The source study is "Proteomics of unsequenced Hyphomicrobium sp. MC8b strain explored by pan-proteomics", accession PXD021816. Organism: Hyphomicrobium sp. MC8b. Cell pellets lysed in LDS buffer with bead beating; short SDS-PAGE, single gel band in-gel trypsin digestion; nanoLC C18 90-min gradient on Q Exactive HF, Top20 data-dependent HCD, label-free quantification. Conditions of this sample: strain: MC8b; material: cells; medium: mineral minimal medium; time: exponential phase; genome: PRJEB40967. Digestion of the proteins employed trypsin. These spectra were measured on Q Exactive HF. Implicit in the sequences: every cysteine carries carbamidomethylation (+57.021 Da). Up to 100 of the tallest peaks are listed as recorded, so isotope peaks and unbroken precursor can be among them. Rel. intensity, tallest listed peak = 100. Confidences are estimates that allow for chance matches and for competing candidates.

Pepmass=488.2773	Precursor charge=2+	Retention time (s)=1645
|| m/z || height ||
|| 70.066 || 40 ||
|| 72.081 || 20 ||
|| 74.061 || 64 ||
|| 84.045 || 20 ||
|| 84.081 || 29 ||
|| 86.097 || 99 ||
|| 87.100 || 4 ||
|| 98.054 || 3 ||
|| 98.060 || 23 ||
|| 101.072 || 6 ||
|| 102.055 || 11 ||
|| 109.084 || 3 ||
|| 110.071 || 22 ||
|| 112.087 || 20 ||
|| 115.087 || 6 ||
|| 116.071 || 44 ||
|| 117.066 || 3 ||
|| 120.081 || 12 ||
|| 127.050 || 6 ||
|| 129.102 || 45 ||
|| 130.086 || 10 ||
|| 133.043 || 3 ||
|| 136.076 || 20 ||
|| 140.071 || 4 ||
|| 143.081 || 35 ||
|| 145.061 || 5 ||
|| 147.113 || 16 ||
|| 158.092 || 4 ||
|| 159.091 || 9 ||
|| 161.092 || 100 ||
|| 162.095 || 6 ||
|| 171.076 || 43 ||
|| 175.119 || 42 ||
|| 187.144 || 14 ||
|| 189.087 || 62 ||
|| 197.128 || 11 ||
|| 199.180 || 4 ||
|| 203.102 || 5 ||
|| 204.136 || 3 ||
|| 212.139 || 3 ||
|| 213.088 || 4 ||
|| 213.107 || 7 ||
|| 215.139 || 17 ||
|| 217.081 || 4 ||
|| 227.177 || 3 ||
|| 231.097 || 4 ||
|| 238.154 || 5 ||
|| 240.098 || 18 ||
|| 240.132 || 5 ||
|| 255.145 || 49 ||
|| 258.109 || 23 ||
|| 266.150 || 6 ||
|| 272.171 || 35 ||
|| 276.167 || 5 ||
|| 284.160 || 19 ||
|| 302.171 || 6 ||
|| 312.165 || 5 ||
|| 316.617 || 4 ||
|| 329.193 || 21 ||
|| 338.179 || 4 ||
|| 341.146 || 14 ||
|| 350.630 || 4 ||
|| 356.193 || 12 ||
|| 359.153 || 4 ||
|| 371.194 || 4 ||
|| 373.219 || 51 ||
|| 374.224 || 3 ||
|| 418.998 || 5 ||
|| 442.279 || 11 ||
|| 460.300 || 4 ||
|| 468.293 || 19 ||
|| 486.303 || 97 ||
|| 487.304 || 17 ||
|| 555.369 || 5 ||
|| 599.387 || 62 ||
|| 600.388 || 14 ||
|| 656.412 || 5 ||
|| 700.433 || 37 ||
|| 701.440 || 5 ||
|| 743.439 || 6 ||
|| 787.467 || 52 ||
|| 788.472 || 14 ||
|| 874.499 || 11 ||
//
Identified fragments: 175.119 = y1 +R, 272.171 = y2 +P, 373.219 = y3 +T, 486.303 = y4 +I, 599.387 = y5 +L, 700.433 = y6 +T, 787.467 = y7 +S, 874.499 = y8 +S, 189.087 = b2 +TS, 158.092 = y1-NH3, 255.145 = y2-NH3, 356.193 = y3-NH3, 468.293 = y4-H2O, 171.076 = b2-H2O, 258.109 = b3-H2O, 359.153 = b4-H2O, 74.061 = a1, 161.092 = a2, 187.144 = TL-CO internal, 197.128 = TL-H2O internal, 199.180 = LI-CO internal, 215.139 = TL internal, 227.177 = LI internal, 284.160 = STL-H2O internal, 302.171 = STL internal, 70.066 = imm P, 86.097 = imm L/I, 112.087 = imm R-NH3, 87.100 = imm L/I M+1, 162.095 = a2 M+1, 374.224 = y3 M+1, 487.304 = y4 M+1, 600.388 = y5 M+1, 701.440 = y6 M+1, 788.472 = y7 M+1
Best match: TSSTLITPR
Confidence in the match: high
Modifications: none
Theoretical neutral mass: 974.5397 Da
Share of listed intensity explained: 67%
Bond coverage: 8 of 8
Observed mass: 974.540 Da